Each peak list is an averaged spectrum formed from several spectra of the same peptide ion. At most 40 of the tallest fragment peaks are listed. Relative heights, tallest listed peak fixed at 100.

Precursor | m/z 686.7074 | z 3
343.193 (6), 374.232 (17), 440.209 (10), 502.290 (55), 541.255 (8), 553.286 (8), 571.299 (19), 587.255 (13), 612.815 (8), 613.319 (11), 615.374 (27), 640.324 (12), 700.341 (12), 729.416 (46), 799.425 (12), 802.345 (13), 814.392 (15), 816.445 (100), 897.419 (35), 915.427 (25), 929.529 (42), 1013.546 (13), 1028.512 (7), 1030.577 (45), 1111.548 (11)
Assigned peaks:
- y4, 374.232
- y6 +GA, 502.290
- y7 +I, 615.374
- y8 +N, 729.416
- y9 +S, 816.445
- y10 +L, 929.529
- y11 +T, 1030.577
- b4, 343.193
- b6 +DI, 571.299
- b7 +E, 700.341
- b10 +GGT, 915.427
- b11 +I, 1028.512
- y9-NH3, 799.425
- y11-NH3, 1013.546
- b5-H2O, 440.209
- b6-H2O, 553.286
- b10-H2O, 897.419
- b12-H2O, 1111.548
Peptide: LSAADIEGGTITLSNIGAIGGK (almost certain)
Chemical formula: C88H152N24O32 | Theoretical neutral mass: 2057.1004 Da | Order not shown by the fragments: L1-A4, D5-I6, G8-T10, G17-A18, I19-K22

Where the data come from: Sample organism: Zea mays. Fragmentation = CID.